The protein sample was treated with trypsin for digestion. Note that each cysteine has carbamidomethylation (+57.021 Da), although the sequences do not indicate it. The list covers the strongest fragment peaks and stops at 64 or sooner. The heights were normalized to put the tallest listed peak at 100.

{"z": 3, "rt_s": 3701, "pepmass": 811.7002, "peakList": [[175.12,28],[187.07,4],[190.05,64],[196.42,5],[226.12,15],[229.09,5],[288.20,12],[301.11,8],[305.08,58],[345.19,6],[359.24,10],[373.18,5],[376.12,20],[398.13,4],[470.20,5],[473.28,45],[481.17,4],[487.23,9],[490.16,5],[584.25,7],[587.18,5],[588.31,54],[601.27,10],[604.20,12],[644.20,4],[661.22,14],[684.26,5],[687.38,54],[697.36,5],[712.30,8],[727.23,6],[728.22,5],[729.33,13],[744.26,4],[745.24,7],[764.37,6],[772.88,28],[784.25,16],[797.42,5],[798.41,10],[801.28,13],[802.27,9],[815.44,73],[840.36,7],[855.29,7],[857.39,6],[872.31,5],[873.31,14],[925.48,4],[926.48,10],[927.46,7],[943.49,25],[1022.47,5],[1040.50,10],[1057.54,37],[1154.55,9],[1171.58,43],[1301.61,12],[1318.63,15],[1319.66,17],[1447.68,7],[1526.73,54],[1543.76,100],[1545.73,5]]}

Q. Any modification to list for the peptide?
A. Yes. Reportable: acetylation on the N-terminus and oxidation on M1.

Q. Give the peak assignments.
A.
| m/z | ion |
|---|---|
| 175.12 | y1 |
| 288.20 | y2 |
| 359.24 | y3 |
| 473.28 | y4 |
| 588.31 | y5 |
| 687.38 | y6 |
| 815.44 | y7 |
| 943.49 | y8 |
| 1057.54 | y9 |
| 1171.58 | y10 |
| 1543.76 | y14 |
| 190.05 | b1 |
| 305.08 | b2 |
| 376.12 | b3 |
| 490.16 | b4 |
| 604.20 | b5 |
| 661.22 | b6 |
| 798.41 | y7-NH3 |
| 925.48 | y8-H2O |
| 1040.50 | y9-NH3 |
| 1154.55 | y10-NH3 |
| 1526.73 | y14-NH3 |
| 587.18 | b5-NH3 |
| 644.20 | b6-NH3 |
| 744.26 | b7-H2O |
| 745.24 | b7-NH3 |
| 801.28 | b8-H2O |
| 802.27 | b8-NH3 |
| 872.31 | b9-H2O |
| 873.31 | b9-NH3 |
| 187.07 | internal-DA |
| 226.12 | internal-GAP |
| 229.09 | internal-NN |
| 301.11 | internal-DAN |
| 373.18 | internal-PGAF |
| 487.23 | internal-PGAFN |
| 601.27 | internal-PGAFNN |

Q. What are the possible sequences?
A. (+42.01)-M(+15.99)DANNGTGAPGAFNNQQVDNAIR
Estimated confidence: 99%
Alternative assignments: none in contention

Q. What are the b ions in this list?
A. b1, b2, b3, b4, b5 and b6.